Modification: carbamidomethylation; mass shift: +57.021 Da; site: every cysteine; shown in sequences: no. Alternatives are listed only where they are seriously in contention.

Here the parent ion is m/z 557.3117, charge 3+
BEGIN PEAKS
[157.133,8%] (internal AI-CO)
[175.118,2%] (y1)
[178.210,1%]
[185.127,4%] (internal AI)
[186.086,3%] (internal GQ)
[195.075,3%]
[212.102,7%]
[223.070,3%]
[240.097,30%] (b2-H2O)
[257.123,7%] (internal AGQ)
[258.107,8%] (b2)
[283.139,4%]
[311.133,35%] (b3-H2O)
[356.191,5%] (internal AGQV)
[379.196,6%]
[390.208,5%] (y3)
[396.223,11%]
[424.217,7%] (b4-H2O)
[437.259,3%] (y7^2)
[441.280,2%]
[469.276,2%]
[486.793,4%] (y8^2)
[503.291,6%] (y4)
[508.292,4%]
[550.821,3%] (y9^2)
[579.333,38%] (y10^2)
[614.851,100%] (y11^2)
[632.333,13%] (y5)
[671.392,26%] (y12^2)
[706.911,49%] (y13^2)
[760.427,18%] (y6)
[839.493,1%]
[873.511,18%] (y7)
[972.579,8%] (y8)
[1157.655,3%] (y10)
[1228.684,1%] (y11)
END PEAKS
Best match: EQAIAGQVLKEIQSR, very strong, 99%
Mods: none
Formula: C71H124N22O24
Monoisotopic mass: 1668.9159 Da
Explained intensity: 90%
Bonds covered: 12 of 14
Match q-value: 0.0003
Source protein: UvrABC system protein A (uvrA, A0QYW4)
Residues: 463-477
Species: Mycolicibacterium smegmatis
Precursor neutral mass: 1668.913 Da
Stretches of unproven order: E1-Q2, Q13-S14

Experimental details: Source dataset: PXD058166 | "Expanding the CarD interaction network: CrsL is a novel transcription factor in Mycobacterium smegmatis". Organism: Mycolicibacterium smegmatis. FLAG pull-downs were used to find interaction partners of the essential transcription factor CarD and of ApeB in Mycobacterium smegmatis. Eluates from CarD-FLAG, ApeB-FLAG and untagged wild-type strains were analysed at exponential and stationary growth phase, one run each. Protease: trypsin. Data were collected with HCD fragmentation on Orbitrap Fusion Lumos.